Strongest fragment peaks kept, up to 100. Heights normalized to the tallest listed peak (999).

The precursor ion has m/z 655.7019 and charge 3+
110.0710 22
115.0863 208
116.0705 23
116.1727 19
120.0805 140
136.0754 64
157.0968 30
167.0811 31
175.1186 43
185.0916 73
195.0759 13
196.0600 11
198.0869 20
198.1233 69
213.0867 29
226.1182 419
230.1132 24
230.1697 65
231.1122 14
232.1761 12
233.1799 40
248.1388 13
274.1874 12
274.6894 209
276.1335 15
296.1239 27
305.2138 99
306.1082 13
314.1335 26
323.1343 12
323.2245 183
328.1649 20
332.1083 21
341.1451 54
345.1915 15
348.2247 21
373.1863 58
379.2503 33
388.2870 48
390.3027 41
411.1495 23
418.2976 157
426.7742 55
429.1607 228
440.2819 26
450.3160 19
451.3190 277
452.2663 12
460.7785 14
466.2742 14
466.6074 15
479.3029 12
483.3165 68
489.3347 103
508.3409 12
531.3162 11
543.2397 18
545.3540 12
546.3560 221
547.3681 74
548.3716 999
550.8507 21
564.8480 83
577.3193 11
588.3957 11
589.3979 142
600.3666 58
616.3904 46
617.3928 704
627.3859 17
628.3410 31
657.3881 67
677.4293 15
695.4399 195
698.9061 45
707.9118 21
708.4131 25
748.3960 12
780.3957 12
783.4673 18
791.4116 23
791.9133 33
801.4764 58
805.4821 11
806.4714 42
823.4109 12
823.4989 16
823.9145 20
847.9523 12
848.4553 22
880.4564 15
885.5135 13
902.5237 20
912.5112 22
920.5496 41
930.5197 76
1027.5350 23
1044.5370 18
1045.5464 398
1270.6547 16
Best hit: (tmtpro)-LAGAPSEDPQFPK(tmtpro), probability 0.99
Calculated monoisotopic mass: 1964.0864 Da | Precursor error: -1.3 ppm | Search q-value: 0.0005 | Order not fixed by the main ion series: P5-S6
Labelled peaks:
F immonium: 120.08
int. PS-CO: 157.10
int. PS-H2O: 167.08
int. PS: 185.09
int. PQ-CO: 198.12
int. DP: 213.09
int. PQ: 226.12
int. QF-CO: 248.14
y2++: 274.69
int. QF: 276.13
int. PSE-H2O: 296.12
intact tag: 305.21
int. PSE: 314.13
int. SED: 332.11
int. DPQ: 341.15
y3++: 348.22
int. PQF: 373.19
a1: 390.30
b1: 418.30
int. PSED: 429.16
y1: 451.32
y5-NH3++: 452.27
y5++: 460.78
b2: 489.33
b3: 546.36
y2: 548.37
a4: 589.40
b4: 617.39
y3-H2O: 677.43
y3: 695.44
b6-H2O: 783.47
b6: 801.48
y4-H2O: 805.48
y4-NH3: 806.47
y4: 823.50
a7: 902.52
b7-H2O: 912.51
y5: 920.55
b7: 930.52
b8-H2O: 1027.54
b8: 1045.55
b10: 1270.65

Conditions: Sample from Homo sapiens. Protein digestion was performed with trypsin. Fragmentation by HCD; spectra measured on Orbitrap Exploris 480.